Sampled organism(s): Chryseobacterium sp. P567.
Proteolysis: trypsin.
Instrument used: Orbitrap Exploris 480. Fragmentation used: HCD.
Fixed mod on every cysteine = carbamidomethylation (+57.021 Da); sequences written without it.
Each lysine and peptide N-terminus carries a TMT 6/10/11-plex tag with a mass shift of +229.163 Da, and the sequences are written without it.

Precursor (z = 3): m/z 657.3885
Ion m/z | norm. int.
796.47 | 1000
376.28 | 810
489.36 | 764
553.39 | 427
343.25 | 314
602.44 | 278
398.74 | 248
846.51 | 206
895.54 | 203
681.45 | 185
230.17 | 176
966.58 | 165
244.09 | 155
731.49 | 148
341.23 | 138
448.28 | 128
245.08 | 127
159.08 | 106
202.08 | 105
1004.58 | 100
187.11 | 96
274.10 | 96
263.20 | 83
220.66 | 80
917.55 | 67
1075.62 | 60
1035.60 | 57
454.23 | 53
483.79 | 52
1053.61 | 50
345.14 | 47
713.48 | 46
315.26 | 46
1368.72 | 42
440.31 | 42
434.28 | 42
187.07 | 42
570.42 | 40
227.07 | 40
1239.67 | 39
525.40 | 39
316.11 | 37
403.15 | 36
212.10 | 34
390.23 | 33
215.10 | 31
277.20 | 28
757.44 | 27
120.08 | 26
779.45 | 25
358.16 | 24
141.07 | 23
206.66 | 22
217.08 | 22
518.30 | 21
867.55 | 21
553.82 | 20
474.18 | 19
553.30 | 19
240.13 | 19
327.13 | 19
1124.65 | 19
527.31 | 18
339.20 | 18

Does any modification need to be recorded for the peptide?
No reportable modification.

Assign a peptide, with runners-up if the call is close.
1. LPIQDVASADELLK: secure

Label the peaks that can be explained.
376.28 = y1 | 489.36 = y2 | 602.44 = y3 | 731.49 = y4 | 846.51 = y5 | 917.55 = y6 | 1004.58 = y7 | 1075.62 = y8 | 343.25 = b1 | 440.31 = b2 | 553.39 = b3 | 681.45 = b4 | 796.47 = b5 | 895.54 = b6 | 966.58 = b7 | 1053.61 = b8 | 1124.65 = b9 | 1239.67 = b10 | 1368.72 = b11 | 713.48 = y4-H2O | 779.45 = b5-NH3 | 1035.60 = b8-H2O | 315.26 = a1 | 525.40 = a3 | 867.55 = a6 | 141.07 = AS-H2O internal | 159.08 = AS internal | 187.07 = AD internal | 187.11 = DV-CO internal | 215.10 = DV internal | 217.08 = DE-CO internal | 227.07 = DE-H2O internal | 244.09 = QD internal | 245.08 = DE internal | 274.10 = SAD internal | 316.11 = ADE internal | 339.20 = PIQ internal | 345.14 = ASAD internal | 358.16 = DEL internal | 403.15 = SADE internal | 454.23 = PIQD internal | 553.30 = PIQDV internal | 230.17 = tag ion